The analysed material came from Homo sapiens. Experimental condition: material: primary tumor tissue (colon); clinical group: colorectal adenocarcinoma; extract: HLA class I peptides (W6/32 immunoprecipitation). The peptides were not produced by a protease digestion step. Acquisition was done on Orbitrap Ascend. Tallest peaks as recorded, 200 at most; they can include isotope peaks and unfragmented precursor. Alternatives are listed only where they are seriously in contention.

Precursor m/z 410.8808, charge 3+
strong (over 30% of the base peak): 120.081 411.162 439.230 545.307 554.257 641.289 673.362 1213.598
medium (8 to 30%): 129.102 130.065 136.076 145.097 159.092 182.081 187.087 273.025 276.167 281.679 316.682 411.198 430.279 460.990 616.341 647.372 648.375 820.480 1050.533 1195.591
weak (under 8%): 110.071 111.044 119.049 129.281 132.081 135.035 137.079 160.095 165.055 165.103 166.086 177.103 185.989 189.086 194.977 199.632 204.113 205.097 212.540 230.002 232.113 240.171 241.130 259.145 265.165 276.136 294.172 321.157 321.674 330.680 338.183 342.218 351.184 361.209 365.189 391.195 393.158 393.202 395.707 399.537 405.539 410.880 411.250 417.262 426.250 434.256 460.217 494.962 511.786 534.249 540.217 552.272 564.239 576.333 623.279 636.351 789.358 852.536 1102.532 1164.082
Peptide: KKWFSDTRY (99%)
Mods: none; Monoisotopic mass: 1229.6193 Da; Precursor mass error: +1.0 ppm; Intensity explained: 39%; Cleavages seen: 7 of 8; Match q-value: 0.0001; Order taken from the database: W3-F4
Labelled peaks: y1 at 182.081, y2 at 338.183, y3 at 439.230, y4 at 554.257, y5 at 641.289, y8 at 1102.532, b2²⁺ at 129.102, y2-NH3 at 321.157, y5-H2O at 623.279, b2-NH3 at 240.171, b3-NH3 at 426.250, b5-NH3²⁺ at 330.680, prec³⁺ at 410.880, int. SDTR at 460.217, F immonium at 120.081, Y immonium at 136.076, W immonium at 159.092, Y immonium 13C at 137.079, W immonium 13C at 160.095